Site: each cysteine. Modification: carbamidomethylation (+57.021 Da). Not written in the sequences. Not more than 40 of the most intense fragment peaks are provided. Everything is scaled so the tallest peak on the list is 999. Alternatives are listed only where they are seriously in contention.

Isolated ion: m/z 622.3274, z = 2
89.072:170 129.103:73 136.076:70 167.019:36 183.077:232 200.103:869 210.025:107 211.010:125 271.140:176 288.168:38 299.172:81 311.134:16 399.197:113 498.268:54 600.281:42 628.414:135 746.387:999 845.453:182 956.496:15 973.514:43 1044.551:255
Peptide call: AQAQVPAM[Oxidation]ANVK - fair, 80%; else AQAQVPSMANVK - speculative, 5%
More than one sequence is compatible with the scan.
Marked peaks for the first candidate:
y7	746.387
b2	200.103
y10	1044.551
b2-NH3	183.077
y8	845.453
b3	271.140
b4	399.197
internal AQV	299.172
y1-H2O	129.103
b5	498.268
y9	973.514
internal PAM[Oxidation]ANV	600.281
y9-NH3	956.496

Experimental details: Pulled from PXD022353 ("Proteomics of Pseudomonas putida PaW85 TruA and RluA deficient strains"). Sample: Pseudomonas putida KT2440. Sample details: strain: PaW85 (KT2440 isogenic); material: whole cells; genotype: truA deletion; medium: M9 glucose + casamino acids; time: mid-log phase. Peptides were generated by digestion with trypsin. Source instrument: LTQ Orbitrap XL.